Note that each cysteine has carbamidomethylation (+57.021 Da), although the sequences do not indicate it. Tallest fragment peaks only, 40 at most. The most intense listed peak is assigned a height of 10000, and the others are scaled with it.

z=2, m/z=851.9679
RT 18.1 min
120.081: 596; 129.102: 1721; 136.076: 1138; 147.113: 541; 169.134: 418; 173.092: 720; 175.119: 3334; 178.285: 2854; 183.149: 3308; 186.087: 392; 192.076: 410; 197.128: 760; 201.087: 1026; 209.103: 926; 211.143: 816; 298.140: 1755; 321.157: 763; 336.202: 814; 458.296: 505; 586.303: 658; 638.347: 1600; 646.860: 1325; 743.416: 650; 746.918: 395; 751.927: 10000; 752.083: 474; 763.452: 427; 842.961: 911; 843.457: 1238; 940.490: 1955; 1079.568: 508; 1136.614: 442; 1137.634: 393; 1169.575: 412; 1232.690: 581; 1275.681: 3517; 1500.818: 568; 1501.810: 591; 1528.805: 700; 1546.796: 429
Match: AEPIPVRPYIASAYR
Estimated probability: 90%
Runners-up: n/a
Calculated mass: 1701.9202 Da; Mass error: +0.6 ppm; Share of listed intensity explained: 75%; Protein: Disintegrin and metalloproteinase domain-containing protein 2 (Adam2, Q60718); Species: Mus musculus; Observed mass: 1701.921 Da; Residues whose order the peaks leave open: A1-E2, P5-R7, P8-Y14
Peak labels: 136.076: imm. Y | 169.134: int. PV-CO | 173.092: a2 | 175.119: y1 | 183.149: int. PI-CO | 197.128: int. PV | 201.087: b2 | 211.143: int. PI | 298.140: b3 | 321.157: y2-NH3 | 638.347: y11-NH3++ | 646.860: y11++ | 743.416: y13-NH3++ | 751.927: y13++ | 763.452: b7 | 842.961: p-H2O++ | 843.457: p-NH3++ | 940.490: y8 | 1079.568: y9-NH3 | 1275.681: y11-NH3 | 1500.818: a14 | 1501.810: a14 iso1 | 1528.805: b14

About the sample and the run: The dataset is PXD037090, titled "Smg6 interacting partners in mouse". Sample: Mus musculus. Sample details: material: chromatoid body from testis; genotype: control (Smg6 floxed, Ngn3-Cre negative); extract: DDX4 immunoprecipitation (chromatoid body isolation). The protease here was trypsin. Instrument: LTQ Orbitrap Elite, HCD.